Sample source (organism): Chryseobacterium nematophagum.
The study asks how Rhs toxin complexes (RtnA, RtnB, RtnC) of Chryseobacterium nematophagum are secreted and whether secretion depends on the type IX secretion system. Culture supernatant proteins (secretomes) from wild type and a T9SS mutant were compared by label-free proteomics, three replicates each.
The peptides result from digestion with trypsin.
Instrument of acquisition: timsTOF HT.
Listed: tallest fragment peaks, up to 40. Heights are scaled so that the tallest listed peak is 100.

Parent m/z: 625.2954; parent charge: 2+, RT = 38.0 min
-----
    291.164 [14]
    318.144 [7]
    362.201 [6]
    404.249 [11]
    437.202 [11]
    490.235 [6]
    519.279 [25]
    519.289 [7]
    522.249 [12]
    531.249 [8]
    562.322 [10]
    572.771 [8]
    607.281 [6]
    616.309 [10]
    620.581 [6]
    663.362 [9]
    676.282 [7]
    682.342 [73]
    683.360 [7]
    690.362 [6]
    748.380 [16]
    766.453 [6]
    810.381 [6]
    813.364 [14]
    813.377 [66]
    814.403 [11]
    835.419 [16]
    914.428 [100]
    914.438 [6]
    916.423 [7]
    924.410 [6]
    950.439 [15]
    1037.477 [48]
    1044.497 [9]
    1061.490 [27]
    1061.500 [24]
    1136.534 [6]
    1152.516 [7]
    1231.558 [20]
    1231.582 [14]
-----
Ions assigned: 291.164 -> y3 +SGK, 404.249 -> y4 +L, 519.279 -> y5 +D, 682.342 -> y6 +Y, 813.377 -> y7 +M, 914.428 -> y8 +T, 1061.500 -> y9 +F, 531.249 -> y9^2, 437.202 -> b4, 522.249 -> y9-H2O^2, 572.771 -> y10-H2O^2, 318.144 -> b3-H2O
Top hit: STFTMYDLSGK - 0.99
PTMs: none
Error: +5.3 ppm
Intensity explained: 53%
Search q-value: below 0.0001
Precursor neutral mass: 1248.576 Da
Residues the ladder does not order: S1-T2, S9-K11